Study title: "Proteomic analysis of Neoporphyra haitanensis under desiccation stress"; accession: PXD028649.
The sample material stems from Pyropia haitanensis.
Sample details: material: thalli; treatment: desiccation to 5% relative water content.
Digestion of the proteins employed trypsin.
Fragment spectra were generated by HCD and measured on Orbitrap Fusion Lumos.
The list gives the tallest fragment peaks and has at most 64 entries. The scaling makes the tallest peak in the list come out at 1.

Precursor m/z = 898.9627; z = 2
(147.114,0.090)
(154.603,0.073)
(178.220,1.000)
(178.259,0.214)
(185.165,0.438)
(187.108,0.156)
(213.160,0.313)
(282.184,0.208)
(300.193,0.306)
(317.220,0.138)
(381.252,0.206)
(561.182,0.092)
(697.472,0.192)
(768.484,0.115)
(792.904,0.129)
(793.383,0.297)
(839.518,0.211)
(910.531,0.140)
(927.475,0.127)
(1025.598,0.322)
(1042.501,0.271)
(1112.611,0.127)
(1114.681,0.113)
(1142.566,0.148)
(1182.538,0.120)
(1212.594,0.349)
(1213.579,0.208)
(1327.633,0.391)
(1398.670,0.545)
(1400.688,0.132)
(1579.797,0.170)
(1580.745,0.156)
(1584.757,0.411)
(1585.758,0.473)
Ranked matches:
#1 IVSVADAVDFIAGNANAK plus a sodium ion in place of a proton (+21.982 Da), site not determined [weak]
Fragment matches: 147.114 [y1+], 185.165 [a2+], 187.108 [int. VS], 213.160 [b2+], 282.184 [b3-H2O+], 300.193 [b3+], 381.252 [b4-H2O+], 1042.501 [y10+], 1212.594 [y12+], 1327.633 [y13+], 1398.670 [y14+], 1579.797 [b16+], 1584.757 [y16+], 1585.758 [y16+ 13C]